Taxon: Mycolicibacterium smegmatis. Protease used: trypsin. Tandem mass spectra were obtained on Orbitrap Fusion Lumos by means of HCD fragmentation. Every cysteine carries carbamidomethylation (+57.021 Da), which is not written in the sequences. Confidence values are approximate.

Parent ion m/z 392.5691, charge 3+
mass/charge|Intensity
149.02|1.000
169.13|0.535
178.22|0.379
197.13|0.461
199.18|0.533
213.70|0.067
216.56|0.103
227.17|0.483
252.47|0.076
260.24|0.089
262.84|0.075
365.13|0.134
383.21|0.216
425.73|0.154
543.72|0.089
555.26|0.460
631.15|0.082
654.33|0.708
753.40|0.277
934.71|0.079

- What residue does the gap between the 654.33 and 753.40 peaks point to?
  The spacing comes out at 99.07. That corresponds to valine (V), residue mass 99.07.

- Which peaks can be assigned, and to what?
  383.21 y3 +AHR, 555.26 y5 +GD, 654.33 y6 +V, 753.40 y7 +V, 425.73 y8++ +P, 227.17 b2 +LL, 199.18 a2, 169.13 internal VP-CO, 197.13 internal VP

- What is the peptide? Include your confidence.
  LLVPVVGDAHR
Confidence: near certain, 99%
Runners-up: none close